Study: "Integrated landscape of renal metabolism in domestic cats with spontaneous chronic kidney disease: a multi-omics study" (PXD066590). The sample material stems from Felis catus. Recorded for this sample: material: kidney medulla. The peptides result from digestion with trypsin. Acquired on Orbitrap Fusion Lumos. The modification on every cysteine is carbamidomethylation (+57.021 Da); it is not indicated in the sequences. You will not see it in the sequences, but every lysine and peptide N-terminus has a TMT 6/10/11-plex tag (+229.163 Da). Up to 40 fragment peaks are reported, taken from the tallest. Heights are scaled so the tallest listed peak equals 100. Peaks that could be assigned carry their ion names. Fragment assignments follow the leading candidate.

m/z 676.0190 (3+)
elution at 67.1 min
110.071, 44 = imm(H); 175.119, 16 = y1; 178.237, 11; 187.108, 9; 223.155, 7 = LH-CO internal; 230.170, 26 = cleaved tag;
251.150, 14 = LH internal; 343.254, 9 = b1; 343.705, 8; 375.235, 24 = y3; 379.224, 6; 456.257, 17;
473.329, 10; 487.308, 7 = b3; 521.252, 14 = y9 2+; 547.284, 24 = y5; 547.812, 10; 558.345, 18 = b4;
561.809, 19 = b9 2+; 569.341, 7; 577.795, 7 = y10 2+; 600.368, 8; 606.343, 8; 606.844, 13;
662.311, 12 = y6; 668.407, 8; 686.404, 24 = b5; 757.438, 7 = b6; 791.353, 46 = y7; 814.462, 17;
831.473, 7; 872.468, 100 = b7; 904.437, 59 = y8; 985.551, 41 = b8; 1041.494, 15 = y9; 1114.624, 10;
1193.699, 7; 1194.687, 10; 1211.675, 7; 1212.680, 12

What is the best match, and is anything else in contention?
LSGAQADLHIEDGDSIR
Assignment confidence: 0.99
Also possible: nothing close